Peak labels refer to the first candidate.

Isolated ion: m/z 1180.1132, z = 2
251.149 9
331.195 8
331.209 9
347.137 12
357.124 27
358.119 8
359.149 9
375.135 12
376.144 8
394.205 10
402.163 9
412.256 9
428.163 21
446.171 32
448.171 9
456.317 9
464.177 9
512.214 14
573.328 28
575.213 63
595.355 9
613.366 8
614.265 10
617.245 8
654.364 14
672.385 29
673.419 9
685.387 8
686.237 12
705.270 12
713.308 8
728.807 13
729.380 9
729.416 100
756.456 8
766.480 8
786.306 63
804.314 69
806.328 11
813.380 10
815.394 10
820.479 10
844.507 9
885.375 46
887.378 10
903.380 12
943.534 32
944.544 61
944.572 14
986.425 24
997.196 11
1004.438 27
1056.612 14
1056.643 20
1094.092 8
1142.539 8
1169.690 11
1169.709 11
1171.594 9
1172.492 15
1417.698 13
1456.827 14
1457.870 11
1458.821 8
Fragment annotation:
  331.195 y3 +SPK
  573.328 y5 +LE
  672.385 y6 +V
  729.416 y7 +G
  943.534 y9 +TL
  1056.643 y10 +I
  1169.709 y11 +L
  1456.827 y13 +TW
  375.135 b3 +[Acetyl]-MNS
  446.171 b4 +A
  575.213 b5 +E
  804.314 b7 +QT
  903.380 b8 +V
  1004.438 b9 +T
  820.479 y15-NH3(2+)
  357.124 b3-H2O
  428.163 b4-H2O
  686.237 b6-NH3
  786.306 b7-H2O
  885.375 b8-H2O
  986.425 b9-H2O
  1172.492 b10-H2O
  347.137 a3
  1171.594 precursor-NH3(2+)
  402.163 internal NSAE
Candidate sequences:
#1 [Acetyl]-MNSAEQTVTWLITLGVLESPK | very high, 99%
Mods: acetylation on the N-terminus | Intensity explained: 62% | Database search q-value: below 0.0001 | Order taken from the database: M1-S3, Q6-T7, T13-L14, L17-E18, S19-K21

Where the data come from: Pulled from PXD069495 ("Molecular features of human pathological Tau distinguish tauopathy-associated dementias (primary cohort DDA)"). Taxonomy: Homo sapiens. Recorded for this sample: material: cerebral cortex; clinical group: chronic traumatic encephalopathy; extract: sarkosyl-insoluble fraction. The protein sample was treated with trypsin for digestion. Instrument | timsTOF Pro.